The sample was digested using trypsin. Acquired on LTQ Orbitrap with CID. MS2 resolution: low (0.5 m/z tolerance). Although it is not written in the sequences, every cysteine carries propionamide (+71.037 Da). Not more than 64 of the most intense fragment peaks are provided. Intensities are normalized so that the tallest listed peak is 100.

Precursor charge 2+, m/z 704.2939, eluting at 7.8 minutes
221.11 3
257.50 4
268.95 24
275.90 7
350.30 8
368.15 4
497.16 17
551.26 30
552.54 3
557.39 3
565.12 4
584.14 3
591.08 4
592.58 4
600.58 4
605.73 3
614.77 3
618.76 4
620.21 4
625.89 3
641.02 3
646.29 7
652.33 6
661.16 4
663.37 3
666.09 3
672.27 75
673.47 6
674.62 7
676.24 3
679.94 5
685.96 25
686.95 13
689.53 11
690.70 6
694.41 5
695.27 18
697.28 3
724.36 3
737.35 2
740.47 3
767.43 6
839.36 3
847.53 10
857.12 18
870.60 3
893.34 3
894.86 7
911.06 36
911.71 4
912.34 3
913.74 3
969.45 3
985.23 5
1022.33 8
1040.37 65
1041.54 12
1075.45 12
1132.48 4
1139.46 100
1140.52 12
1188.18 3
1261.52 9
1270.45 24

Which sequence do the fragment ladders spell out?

The precursor m/z of 704.2939 at charge 2+ translates to a neutral mass of 1406.573 Da.

y ladder, starting at 19.018 for water plus a proton, read from the C-terminus:
y2 275.90: +256.88 = a gap that may be A + W, or E + K/Q, or R + T (this step gives no order)
y(n) 551.26: +275.36 = a gap that may be C(+71.04) + T, or F + K/Q, or K/Q + M(+15.99) (this step gives no order)
y(n) 666.09: +114.83 = D
y(n) 767.43: +101.34 = T
y(n) 911.06: +143.63 = a gap that may be G + S (this step gives no order)
y(n) 1040.37: +129.31 = E
y(n) 1139.46: +99.09 = V
y(n) 1270.45: +130.99 = M
From the end of the y ladder to the whole peptide (MH+): 137.13 = H

In the b series, reading runs from the N-terminus and begins at a proton (1.007):
b2 268.95: +267.94 = a gap that may be H + M (this step gives no order)
b3 368.15: +99.20 = V
b4 497.16: +129.01 = E
b6 641.02: +143.86 = a gap that may be G + S (this step gives no order)
b8 857.12: +216.10 = a gap that may be D + T, or E + S (this step gives no order)
b(n) 985.23: +128.11 = a gap that may be K/Q, or A + G (this step gives no order)
b(n) 1132.48: +147.25 = maybe F, or M(+15.99)
b(n) 1261.52: +129.04 = E
Delta (MH+ - H2O - last b): 128.05 = K/Q

These steps get as far as HMVE[143.86 Da]TD[128.11 Da][147.25 Da]E(K/Q), leaving the gaps open.

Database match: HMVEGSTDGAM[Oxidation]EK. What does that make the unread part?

143.86 Da is GS, whose residues add up to 144.053.
128.11 Da is GA, whose residues add up to 128.059.
147.25 Da is M[Oxidation], whose residues add up to 147.035.
Whole peptide: calculated 1406.581 Da, measured 1406.573.

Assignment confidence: secure
Interpreted peaks: y11 1139.46, y10 1040.37, y9 911.06, y5 551.26, b2 268.95, y12 1270.45, precursor-H2O 2+ 695.27, b8 857.12, b4 497.16, y10 13C 1041.54, y11 13C 1140.52, b12 1261.52, b3-H2O 350.30, y10-H2O 1022.33, y2 275.90, y7 767.43, b10 985.23, b11 1132.48, b3 368.15, b6 641.02, y9-H2O 893.34, y6 666.09, b7-H2O 724.36, b8-H2O 839.36